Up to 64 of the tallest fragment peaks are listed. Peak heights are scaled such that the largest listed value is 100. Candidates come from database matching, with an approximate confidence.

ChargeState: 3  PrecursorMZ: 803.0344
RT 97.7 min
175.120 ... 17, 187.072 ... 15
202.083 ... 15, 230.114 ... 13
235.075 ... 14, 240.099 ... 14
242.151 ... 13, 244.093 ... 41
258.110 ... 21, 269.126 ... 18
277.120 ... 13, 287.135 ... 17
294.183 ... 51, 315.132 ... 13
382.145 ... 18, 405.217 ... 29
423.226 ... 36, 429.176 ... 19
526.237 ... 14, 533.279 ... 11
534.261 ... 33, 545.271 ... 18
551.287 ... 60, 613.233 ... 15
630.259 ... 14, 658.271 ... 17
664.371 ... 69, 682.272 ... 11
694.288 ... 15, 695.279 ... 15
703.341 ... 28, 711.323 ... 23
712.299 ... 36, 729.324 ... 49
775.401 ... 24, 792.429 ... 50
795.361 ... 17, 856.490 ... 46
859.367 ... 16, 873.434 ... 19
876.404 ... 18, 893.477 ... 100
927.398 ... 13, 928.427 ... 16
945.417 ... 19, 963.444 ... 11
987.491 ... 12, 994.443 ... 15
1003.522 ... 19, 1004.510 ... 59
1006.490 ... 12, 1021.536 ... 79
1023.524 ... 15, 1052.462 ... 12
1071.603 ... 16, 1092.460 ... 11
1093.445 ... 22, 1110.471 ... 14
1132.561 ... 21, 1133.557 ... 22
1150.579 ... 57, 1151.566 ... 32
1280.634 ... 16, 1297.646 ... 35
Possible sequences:
1) ADGANSNVFSM(ox)FEQTQIQEFK: 0.99
Formula: C104H155N27O37S
Share of listed intensity explained: 69%
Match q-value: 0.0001
Protein's organism: Sus scrofa
Fragment assignments: y2 = 294.18 | y3 = 423.23 | y4 = 551.29 | y5 = 664.37 | y6 = 792.43 | y7 = 893.48 | y8 = 1021.54 | y9 = 1150.58 | y10 = 1297.65 | b2 = 187.07 | b3 = 244.09 | b4 = 315.13 | b5 = 429.18 | b8 = 729.32 | y3-18 = 405.22 | y4-18 = 533.28 | y4-17 = 534.26 | y6-17 = 775.40 | y8-18 = 1003.52 | y8-17 = 1004.51 | y9-18 = 1132.56 | y9-17 = 1133.56 | y10-17 = 1280.63 | b8-17 = 712.30 | b9-17 = 859.37 | b10-18 = 945.42 | a4 = 287.14 | NS internal = 202.08 | QT internal = 230.11 | SM(ox) internal = 235.08 | EQ-18 internal = 240.10 | QI internal = 242.15 | EQ internal = 258.11 | FE internal = 277.12 | FSM(ox) internal = 382.15

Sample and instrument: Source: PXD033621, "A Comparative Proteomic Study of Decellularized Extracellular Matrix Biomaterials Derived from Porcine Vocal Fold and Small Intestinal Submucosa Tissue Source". Material from Sus scrofa was analysed. The sample: material: vocal fold; treatment: decellularized. Protein cleavage by trypsin. Note that the instrument was Orbitrap Fusion.